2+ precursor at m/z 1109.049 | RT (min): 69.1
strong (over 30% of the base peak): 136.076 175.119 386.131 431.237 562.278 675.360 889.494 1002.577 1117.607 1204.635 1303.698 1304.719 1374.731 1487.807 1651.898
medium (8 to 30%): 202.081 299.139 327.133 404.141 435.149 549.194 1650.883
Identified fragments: 136.08 immonium Y, 175.12 y1, 202.08 int NS, 299.14 int YY-CO, 327.13 int YY, 386.13 b4-H2O, 404.14 b4, 431.24 y3, 549.19 b5-H2O, 562.28 y4, 675.36 y5, 889.49 y7, 1002.58 y8, 1117.61 y9, 1204.64 y10, 1303.70 y11, 1374.73 y12, 1487.81 y13, 1650.88 y14, 1651.90 y14 iso1
Suggested sequence: SDNSYYLAVSDLTLLMQQR [very strong]
Modifications: none
Intensity explained: 91%
Backbone bonds with an ion: 13 of 18
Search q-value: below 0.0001
Protein match: Cytochrome P450 4B1 (Cyp4b1, Q64462)
Species: Mus musculus
Neutral mass: 2216.083 Da
Order not shown by the fragments: S1-S4, T13-L14

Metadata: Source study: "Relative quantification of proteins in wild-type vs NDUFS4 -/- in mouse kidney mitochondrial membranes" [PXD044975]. The sample material stems from Mus musculus. Kidney mitochondrial membranes (20 µg) digested with trypsin in 0.5% deoxycholate for 48 h; deoxycholate removed by ethyl acetate extraction; nano C18 reverse-phase LC, 84 min gradient; Q Exactive Plus, HCD top-10 DDA, label-free. Sample details: material: kidney mitochondrial membranes; genotype: wild type; health: healthy; time: age 4-5 weeks. The proteins were cleaved with trypsin. Fragmentation technique: HCD.